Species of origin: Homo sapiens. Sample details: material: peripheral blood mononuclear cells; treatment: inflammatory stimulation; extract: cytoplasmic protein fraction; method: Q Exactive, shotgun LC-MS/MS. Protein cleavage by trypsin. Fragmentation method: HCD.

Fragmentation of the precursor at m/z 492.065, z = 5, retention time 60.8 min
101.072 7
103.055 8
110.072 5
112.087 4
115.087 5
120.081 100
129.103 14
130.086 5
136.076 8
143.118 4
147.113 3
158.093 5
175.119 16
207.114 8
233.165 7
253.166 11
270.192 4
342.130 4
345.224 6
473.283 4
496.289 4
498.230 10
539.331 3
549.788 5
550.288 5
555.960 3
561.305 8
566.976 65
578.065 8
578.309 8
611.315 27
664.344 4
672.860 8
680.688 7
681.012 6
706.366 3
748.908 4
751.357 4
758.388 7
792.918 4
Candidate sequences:
1. FLRPEDPTRPSRFQQQQGLR (90%)
Mods: none | Chemical formula: C107H170N36O31 | Theoretical neutral mass: 2455.2833 Da | Share of listed intensity explained: 63% | Observed mass: 2455.289 Da
Assigned peaks:
mz,ion
175.119,y1
345.224,y3
473.283,y4
672.860,y11^2
566.976,y14^3
680.688,y17^3
758.388,b6
158.093,y1-17
270.192,y2-18
664.344,y11-17^2
792.918,y13-17^2
233.165,a2
342.130,int PED
496.289,int LRPE
498.230,int RPED
101.072,imm. Q
112.087,imm. R-17
120.081,imm. F